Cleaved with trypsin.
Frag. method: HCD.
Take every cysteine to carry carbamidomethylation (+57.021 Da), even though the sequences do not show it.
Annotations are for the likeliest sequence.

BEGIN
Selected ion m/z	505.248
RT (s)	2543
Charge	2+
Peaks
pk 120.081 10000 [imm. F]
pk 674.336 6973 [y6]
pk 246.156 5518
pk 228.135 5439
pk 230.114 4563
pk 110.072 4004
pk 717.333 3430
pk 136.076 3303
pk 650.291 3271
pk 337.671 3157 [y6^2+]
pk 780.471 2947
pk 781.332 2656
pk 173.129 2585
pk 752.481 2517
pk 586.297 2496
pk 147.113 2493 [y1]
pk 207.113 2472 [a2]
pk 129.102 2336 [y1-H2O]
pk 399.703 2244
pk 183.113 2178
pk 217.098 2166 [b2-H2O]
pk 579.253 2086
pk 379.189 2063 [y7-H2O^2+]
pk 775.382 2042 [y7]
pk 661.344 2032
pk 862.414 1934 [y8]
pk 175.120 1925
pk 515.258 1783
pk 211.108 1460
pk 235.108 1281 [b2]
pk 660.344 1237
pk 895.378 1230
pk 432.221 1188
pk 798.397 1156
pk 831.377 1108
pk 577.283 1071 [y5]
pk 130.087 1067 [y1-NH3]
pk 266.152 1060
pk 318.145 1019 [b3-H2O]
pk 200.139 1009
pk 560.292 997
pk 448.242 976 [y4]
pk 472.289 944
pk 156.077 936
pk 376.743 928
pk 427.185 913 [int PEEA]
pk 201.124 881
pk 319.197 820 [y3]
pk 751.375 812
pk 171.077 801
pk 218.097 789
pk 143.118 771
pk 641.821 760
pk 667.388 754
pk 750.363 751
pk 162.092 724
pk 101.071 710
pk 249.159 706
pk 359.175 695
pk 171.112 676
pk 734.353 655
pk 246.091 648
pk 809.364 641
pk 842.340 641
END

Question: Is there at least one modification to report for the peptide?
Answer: Negative.

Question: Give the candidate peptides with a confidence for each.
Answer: FSTPEEATK (confident, 99%)

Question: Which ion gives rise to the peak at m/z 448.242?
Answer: The m/z 448.242 peak is y4, meaning the last 4 residues (EATK), charge 1+.

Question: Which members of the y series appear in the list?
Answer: y1, y3, y4, y5, y6, y7 and y8.

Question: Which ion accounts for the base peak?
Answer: m/z 120.081 is labelled imm. F, which refers to the immonium ion of phenylalanine.

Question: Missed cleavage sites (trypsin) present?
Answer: Count: 0.